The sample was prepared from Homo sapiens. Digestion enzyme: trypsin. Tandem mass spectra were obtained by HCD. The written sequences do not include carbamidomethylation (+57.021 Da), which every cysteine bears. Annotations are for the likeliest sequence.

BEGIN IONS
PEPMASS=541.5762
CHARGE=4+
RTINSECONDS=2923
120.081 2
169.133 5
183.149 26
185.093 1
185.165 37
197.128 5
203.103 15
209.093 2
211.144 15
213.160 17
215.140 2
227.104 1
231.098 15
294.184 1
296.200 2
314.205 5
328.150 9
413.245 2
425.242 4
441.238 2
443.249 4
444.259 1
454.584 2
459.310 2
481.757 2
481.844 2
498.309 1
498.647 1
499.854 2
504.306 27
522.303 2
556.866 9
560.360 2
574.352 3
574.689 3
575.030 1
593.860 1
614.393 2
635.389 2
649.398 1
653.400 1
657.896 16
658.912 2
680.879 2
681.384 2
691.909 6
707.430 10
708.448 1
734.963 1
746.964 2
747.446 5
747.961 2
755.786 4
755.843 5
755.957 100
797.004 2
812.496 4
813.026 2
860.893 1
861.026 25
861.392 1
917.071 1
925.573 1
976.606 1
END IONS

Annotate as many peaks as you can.
y10²⁺ (556.866), y12²⁺ (657.896), y13²⁺ (707.430), y14²⁺ (755.957), y14³⁺ (504.306), y15²⁺ (812.496), y16²⁺ (861.026), y16³⁺ (574.352), b2 (213.160), b3 (314.205), b4 (443.249), y14-NH3²⁺ (747.446), b3-H2O (296.200), b4-H2O (425.242), a2 (185.165), int. PV-CO (169.133), int. PI-CO (183.149), int. PV (197.128), int. TE-CO (203.103), int. EP-H2O (209.093), int. PI (211.144), int. IT (215.140), int. EP (227.104), int. TE (231.098), int. TEP (328.150), y16³⁺+i (574.689)

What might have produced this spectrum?
VITEPIPVSDLRVALTGVRK (near certain)

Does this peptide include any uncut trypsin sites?
The sequence shows 2: after R12 and R19.

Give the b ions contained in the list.
b2, b3 and b4.

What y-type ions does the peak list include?
y10, y12, y13, y14, y15 and y16.

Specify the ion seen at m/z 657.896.
The identity of the m/z 657.896 peak is y12²⁺: the last 12 residues (SDLRVALTGVRK), charge 2+.